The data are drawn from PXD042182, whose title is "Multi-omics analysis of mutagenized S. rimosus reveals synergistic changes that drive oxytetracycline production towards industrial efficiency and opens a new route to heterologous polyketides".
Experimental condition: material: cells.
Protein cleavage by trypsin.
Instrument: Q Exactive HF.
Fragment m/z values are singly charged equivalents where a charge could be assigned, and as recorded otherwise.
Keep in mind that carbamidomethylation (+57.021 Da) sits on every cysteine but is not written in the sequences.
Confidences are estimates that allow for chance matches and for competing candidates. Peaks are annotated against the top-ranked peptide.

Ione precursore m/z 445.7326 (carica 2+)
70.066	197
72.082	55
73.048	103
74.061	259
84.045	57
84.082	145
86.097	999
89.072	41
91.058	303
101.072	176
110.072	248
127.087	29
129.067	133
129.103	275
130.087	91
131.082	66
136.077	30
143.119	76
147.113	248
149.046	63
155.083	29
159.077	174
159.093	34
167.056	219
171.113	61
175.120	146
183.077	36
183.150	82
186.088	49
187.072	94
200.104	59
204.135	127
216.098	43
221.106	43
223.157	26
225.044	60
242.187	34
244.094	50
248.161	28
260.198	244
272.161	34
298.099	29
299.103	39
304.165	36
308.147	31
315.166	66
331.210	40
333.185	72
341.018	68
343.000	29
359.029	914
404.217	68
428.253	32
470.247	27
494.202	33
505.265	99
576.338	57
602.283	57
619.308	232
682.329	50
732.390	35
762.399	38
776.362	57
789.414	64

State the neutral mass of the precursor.
889.451 Da, which is the difference m/z − 1.00728 multiplied by 2.

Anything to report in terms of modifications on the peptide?
No, there is none to report.

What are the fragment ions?
147.113 = y1 +K | 204.135 = y2 +G | 404.217 = y4 +AE | 505.265 = y5 +T | 619.308 = y6 +N | 732.390 = y7 +I | 789.414 = y8 +G | 159.077 = b2 +TG | 272.161 = b3 +I | 129.103 = y1-H2O | 130.087 = y1-NH3 | 315.166 = y3-H2O | 602.283 = y6-NH3 | 74.061 = a1 | 131.082 = a2 | 84.045 = imm(E-H2O) | 84.082 = imm(K-NH3) | 86.097 = imm(L/I)

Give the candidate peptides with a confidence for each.
TGINTAEGK 99%

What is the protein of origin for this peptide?
3-dehydroquinate synthase (aroB1, A0ABY3ZCV8), residues 147 to 155.